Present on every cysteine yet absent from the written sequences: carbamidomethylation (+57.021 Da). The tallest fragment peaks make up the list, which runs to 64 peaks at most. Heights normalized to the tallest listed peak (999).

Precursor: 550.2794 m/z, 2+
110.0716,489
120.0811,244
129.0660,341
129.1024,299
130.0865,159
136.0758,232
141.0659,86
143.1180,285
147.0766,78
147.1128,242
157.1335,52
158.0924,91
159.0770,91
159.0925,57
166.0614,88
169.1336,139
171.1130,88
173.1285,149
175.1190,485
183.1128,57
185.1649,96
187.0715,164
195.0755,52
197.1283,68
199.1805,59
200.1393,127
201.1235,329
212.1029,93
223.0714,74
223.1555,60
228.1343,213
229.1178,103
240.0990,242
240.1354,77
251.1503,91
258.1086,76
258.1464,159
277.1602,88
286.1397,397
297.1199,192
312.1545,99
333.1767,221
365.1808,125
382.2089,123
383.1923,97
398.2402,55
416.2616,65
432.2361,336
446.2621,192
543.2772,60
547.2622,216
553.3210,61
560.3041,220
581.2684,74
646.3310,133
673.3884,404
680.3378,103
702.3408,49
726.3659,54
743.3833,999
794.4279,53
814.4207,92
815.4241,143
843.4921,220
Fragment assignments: 175.1190 [y1+ +R], 432.2361 [y3+ +AW], 547.2622 [y4+ +D], 646.3310 [y5+ +V], 743.3833 [y6+ +P], 814.4207 [y7+ +A], 187.0715 [b2+ +AD], 286.1397 [b3+ +V], 158.0924 [y1-NH3+], 159.0770 [a2+], 258.1464 [a3+], 312.1545 [internal PVD], 383.1923 [internal DVAP], 159.0925 [immonium W]
Top hit: ADVAPVDAWR
Estimated confidence: 99%
Modifications: none | Molecular formula: C49H74N14O15 | Mass error: -1.4 ppm | Explained intensity: 32% | Cleavages seen: 7 of 9 | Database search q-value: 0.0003 | Observed mass: 1098.544 Da

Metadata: The study's record names Spodoptera frugiperda and Trichoplusia ni. Recorded for this sample: strain: Sf21; material: cells; extract: tryptic peptides, high pH reversed-phase prefractionated; method: MaxQuant Andromeda peak list, HCD FTMS. Digested with trypsin. The peak lists were processed by MaxQuant, which moves fragments of known charge to their 1+ m/z.